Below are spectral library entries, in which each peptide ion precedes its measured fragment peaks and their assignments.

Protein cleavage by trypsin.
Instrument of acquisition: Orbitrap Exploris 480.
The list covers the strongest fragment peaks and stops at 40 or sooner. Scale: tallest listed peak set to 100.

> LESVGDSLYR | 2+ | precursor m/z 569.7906
110.071 ... 18
120.081 ... 6
129.102 ... 13
130.086 ... 5
136.076 ... 18 Imm-Y
147.113 ... 10
159.113 ... 7
175.119 ... 12 y1
183.113 ... 4
215.139 ... 30 a2
243.134 ... 20 b2
312.155 ... 8 b3-H2O
317.175 ... 4
330.166 ... 6 b3
365.144 ... 4
452.287 ... 5
456.200 ... 4
465.209 ... 6
470.297 ... 5
502.298 ... 8
521.751 ... 4
538.298 ... 27 y4
541.249 ... 4
541.370 ... 4
547.273 ... 6
646.329 ... 4
653.325 ... 7 y5
660.356 ... 11
710.346 ... 59 y6
747.373 ... 5
761.318 ... 4
773.442 ... 8
809.414 ... 17 y7
811.401 ... 6
896.446 ... 100 y8
912.450 ... 12
1007.480 ... 8 y9-H2O
1009.468 ... 7
1025.489 ... 21 y9
1063.625 ... 5
Match confidence: confident, 99%

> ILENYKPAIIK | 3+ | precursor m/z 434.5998
110.071 ... 18
120.081 ... 60
129.102 ... 49 y1-H2O
130.086 ... 17 y1-NH3
136.076 ... 29 Imm-Y
143.118 ... 16
147.113 ... 30 y1
175.119 ... 100
199.181 ... 25 a2
215.139 ... 13
227.175 ... 8 b2
233.165 ... 54
260.197 ... 16 y2
261.160 ... 24
267.117 ... 14
271.176 ... 11
282.182 ... 12 internal PAI
311.145 ... 9
315.177 ... 8
400.234 ... 23
418.244 ... 33
459.267 ... 13
541.376 ... 34 y5
542.304 ... 19
606.300 ... 25
608.302 ... 8
652.380 ... 9
669.465 ... 14 y6
689.373 ... 19
704.388 ... 9
753.374 ... 9
775.422 ... 14
793.429 ... 35
816.424 ... 9
832.529 ... 10 y7
929.512 ... 15 b8
946.576 ... 31 y8
1057.605 ... 25 y9-H2O
1075.613 ... 17 y9
1188.696 ... 42 y10
Match confidence: confident, 99%

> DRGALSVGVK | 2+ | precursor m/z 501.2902
129.102 ... 9 y1-H2O
130.086 ... 10 y1-NH3
147.113 ... 15 y1
246.181 ... 3 y2
255.109 ... 2 b2-NH3
303.203 ... 5 y3
402.271 ... 1 y4
485.282 ... 1 a5
489.303 ... 2 y5
513.275 ... 2 b5
582.299 ... 3 b6-H2O
600.310 ... 12 b6
641.372 ... 3
653.371 ... 1
671.383 ... 9 a7
681.365 ... 2 b7-H2O
699.378 ... 6 b7
712.452 ... 2
728.404 ... 5 a8
730.446 ... 4 y8
739.379 ... 1 b8-NH3
740.444 ... 1
756.399 ... 44 b8
827.472 ... 27 a9
855.467 ... 16 b9
869.521 ... 1 y9-NH3
872.492 ... 1
873.481 ... 2
886.546 ... 19 y9
983.552 ... 4
1001.571 ... 100 precursor
Match confidence: confident, 99%